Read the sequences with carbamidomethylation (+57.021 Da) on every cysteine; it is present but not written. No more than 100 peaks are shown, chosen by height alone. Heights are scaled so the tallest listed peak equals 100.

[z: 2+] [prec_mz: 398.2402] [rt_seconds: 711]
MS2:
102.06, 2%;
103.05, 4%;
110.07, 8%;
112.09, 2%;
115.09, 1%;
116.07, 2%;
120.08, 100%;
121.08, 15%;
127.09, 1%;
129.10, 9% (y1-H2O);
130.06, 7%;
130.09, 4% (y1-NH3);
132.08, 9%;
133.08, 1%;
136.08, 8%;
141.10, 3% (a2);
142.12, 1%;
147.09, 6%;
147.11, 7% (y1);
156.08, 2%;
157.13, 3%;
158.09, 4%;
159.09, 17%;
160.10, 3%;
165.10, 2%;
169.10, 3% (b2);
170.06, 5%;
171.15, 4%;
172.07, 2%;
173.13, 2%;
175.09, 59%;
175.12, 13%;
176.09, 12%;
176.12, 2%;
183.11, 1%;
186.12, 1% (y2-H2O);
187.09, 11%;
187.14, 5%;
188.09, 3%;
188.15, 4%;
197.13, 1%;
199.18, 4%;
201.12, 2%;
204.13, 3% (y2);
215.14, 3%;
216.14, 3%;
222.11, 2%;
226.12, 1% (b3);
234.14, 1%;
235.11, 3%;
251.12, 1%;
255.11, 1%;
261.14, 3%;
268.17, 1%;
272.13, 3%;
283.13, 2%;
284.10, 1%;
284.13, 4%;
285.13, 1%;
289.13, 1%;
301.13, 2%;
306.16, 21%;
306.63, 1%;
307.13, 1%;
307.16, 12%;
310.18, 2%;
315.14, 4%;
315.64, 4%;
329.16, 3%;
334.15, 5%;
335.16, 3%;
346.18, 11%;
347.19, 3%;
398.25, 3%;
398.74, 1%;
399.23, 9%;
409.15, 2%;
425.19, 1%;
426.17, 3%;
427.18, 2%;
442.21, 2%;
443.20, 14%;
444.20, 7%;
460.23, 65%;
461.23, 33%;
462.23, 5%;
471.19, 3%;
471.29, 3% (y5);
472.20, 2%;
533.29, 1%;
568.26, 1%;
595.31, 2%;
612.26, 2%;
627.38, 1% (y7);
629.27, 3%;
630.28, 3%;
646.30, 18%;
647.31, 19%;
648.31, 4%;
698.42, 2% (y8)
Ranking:
1. PAGVPAVGK: moderate
Observed mass: 794.466 Da

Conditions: Species sampled: Arabidopsis thaliana. Protease for the digest: trypsin. Data were collected with HCD fragmentation on LTQ.